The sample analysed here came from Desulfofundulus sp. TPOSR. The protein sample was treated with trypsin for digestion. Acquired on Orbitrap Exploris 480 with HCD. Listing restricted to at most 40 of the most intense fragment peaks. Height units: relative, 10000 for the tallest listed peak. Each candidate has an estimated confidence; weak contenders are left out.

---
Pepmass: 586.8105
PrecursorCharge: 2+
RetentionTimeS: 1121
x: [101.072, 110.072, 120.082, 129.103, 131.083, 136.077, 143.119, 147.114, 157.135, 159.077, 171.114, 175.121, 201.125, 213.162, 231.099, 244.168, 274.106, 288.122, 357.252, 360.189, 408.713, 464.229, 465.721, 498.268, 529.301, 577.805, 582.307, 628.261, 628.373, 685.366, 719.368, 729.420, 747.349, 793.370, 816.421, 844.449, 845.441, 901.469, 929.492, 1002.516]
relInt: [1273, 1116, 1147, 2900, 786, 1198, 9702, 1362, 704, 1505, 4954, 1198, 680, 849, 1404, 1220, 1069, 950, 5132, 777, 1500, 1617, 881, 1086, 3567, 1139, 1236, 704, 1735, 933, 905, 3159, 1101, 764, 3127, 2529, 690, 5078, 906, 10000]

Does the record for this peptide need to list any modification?
No, none.

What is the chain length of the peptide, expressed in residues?
Residue count: 12.

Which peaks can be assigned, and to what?
147.114: y1 +K, 357.252: y3 +PL, 529.301: y5 +GD, 628.373: y6 +V, 729.420: y7 +T, 844.449: y8 +D, 901.469: y9 +G, 1002.516: y10 +T, 171.114: b2 +AV, 129.103: y1-H2O, 143.119: a2, 244.168: a3, 577.805: parent-H2O++, 131.083: internal-TG-CO, 159.077: internal-TG, 201.125: internal-VT, 274.106: internal-TGD

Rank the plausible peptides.
AVTGDTVGDPLK
Match confidence: strong

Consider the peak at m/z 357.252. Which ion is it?
Identity of m/z 357.252: y3 - the last 3 residues (PLK), charge 1+.